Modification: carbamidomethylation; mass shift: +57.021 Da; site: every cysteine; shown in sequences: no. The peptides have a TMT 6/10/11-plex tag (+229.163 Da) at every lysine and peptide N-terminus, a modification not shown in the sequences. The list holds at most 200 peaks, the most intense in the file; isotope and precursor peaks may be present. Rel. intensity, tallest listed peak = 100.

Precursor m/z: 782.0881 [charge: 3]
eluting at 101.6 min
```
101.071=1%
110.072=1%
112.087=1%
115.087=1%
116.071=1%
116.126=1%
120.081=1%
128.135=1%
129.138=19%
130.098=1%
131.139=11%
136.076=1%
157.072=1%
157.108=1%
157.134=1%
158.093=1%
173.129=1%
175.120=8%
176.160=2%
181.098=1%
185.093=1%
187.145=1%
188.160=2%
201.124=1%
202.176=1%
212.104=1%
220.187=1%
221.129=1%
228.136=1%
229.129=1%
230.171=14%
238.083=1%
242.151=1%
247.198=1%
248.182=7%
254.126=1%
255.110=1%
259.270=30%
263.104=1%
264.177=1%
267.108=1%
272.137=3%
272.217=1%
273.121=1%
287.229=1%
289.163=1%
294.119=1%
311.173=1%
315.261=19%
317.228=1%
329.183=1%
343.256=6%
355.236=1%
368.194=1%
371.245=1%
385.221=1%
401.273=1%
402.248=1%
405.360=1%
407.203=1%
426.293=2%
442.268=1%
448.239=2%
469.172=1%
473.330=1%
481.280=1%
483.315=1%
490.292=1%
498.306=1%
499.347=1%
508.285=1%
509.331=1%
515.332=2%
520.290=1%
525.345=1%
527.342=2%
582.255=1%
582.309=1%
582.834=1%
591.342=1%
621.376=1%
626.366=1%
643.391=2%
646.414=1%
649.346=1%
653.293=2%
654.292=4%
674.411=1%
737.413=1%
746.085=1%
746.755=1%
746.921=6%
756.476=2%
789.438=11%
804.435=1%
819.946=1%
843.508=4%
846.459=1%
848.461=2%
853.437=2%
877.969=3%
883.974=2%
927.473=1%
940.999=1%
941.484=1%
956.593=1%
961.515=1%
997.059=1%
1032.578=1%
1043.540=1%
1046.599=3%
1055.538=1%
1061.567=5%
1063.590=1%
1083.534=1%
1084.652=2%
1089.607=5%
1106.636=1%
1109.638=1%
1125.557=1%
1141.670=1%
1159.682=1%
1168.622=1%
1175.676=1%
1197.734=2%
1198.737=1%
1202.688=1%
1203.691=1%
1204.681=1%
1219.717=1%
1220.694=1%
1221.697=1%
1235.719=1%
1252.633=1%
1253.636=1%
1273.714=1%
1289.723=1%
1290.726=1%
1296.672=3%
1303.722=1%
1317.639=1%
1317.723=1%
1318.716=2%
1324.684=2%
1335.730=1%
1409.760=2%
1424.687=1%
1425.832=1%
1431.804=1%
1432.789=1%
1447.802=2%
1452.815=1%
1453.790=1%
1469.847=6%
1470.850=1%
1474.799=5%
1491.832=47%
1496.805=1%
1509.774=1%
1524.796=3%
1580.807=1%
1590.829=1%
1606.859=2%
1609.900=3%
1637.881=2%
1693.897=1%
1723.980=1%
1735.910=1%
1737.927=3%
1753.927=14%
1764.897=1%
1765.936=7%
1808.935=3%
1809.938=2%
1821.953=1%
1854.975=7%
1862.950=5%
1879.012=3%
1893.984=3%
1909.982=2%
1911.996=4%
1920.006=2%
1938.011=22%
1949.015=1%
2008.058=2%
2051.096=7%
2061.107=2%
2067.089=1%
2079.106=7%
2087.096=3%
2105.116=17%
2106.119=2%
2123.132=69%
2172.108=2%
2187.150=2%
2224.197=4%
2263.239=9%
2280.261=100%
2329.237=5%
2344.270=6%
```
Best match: IM(ox)TFDGGGTLGALSLQLLNR and a sodium ion in place of a proton (+21.982 Da), position not fixed by the fragments
P(correct): 0.40
Marked peaks:
101.071: immonium Q
112.087: immonium R-17
120.081: immonium F
128.135: reporter ion
129.138: reporter ion
131.139: reporter ion
157.108: y1-18
158.093: y1-17
175.120: y1
230.171: tag ion
272.137: y2-17
289.163: y2
315.261: a1
343.256: b1
385.221: y3-17
402.248: y3
426.293: b2-64
490.292: b2
498.306: y4-17
515.332: y4
527.342: b3-64
591.342: b3
626.366: y5-17
643.391: y5
674.411: b4-64
756.476: y6
843.508: y7
956.593: y8
1083.534: b9-64
1084.652: y10
1197.734: y11
1198.737: y11 isotope
1253.636: b11-64
1317.639: b11
1324.684: b12-64
1452.815: y15-17
1469.847: y15
1470.850: y15 isotope
1524.796: b14-64
1606.859: y16
1637.881: b15-64
1735.910: y17-18
1753.927: y17
1765.936: b16-64
1854.975: y18
1879.012: b17-64
1938.011: y19-64
2344.270: parent

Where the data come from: Sampled organism(s): Bacillus subtilis PY79. Sample details: strain: PY79; material: mature spores; extract: high pH reversed-phase peptide fraction; fraction: 8. Digestion: trypsin. The instrument in this experiment was Orbitrap Fusion.